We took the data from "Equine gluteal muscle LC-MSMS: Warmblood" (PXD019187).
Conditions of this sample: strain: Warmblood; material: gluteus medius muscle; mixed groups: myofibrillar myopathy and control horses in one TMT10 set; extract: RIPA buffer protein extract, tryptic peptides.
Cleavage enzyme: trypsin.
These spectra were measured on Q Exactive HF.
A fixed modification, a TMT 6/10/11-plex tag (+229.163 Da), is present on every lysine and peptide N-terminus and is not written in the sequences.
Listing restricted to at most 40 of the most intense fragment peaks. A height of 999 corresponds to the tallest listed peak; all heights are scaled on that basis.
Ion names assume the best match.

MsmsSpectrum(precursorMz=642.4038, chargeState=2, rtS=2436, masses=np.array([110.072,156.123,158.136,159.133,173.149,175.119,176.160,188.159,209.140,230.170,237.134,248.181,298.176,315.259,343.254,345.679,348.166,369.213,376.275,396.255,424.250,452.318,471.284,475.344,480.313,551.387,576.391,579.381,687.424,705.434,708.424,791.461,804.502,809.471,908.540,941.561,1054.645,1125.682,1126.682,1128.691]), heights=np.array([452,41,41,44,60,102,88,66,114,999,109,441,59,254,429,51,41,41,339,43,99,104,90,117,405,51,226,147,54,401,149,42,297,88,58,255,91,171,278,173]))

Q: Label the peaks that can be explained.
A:
- 230.170: intact tag
- 110.072: Imm-H
- 343.254: b1
- 480.313: b2
- 705.434: y4
- 376.275: y1
- 804.502: y5
- 941.561: y6
- 315.259: a1
- 576.391: y3
- 708.424: b4
- 579.381: b3
- 475.344: y2
- 209.140: internal HV-CO
- 237.134: internal HV
- 452.318: a2
- 471.284: y6++
- 809.471: b5
- 908.540: b6
- 687.424: y4-H2O
- 551.387: a3
- 791.461: b5-H2O

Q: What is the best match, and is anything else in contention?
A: LHVETVK
Confidence in the match: 99%

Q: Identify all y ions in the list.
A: y1, y2, y3, y4, y5 and y6.

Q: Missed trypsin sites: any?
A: None were missed.

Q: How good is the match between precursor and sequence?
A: Against the calculated m/z of 642.4080, the error is -6.6 ppm.

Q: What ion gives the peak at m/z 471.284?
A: It is y6++ at m/z 471.284: the last 6 residues (HVETVK), charge 2+.